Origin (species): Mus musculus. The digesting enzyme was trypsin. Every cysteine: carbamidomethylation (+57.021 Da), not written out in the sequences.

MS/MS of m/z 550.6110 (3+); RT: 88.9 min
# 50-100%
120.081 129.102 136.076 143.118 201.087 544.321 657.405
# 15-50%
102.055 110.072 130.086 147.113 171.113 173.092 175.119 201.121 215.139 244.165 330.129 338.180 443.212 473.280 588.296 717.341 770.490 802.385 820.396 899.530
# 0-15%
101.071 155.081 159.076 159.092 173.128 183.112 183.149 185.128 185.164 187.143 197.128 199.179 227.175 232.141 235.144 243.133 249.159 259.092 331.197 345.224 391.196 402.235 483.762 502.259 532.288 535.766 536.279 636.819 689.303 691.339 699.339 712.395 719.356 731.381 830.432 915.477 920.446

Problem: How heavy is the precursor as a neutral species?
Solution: It comes to 1648.811 Da, via (m/z − 1.00728) × 3.

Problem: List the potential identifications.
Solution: LTYHGFTLEDAASPK, very strong, 99%

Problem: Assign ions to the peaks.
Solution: Imm-Y = 136.076 | y1-18 = 129.102 | Imm-F = 120.081 | y2 = 244.165 | Imm-H = 110.072 | Imm-E = 102.055 | y7 = 717.341 | y6 = 588.296 | y1 = 147.113 | b7-18 = 802.385 | b2 = 215.139 | b7 = 820.396 | y1-17 = 130.086 | y3 = 331.197 | a2 = 187.143 | y7-18 = 699.339 | b6 = 719.356 | y4 = 402.235 | y8 = 830.432 | b8-18 = 915.477 | b2-18 = 197.128 | y12^2 = 636.819
Another precursor seems to contribute: AEELLAQLGR, 2+, precursor 550.31. Ions: y1 = 175.119 | b2 = 201.087 | y2 = 232.141 | b3 = 330.129 | y3 = 345.224 | b4 = 443.212 | y4 = 473.280 | y5 = 544.321 | y6 = 657.405 | y7 = 770.490 | y8 = 899.530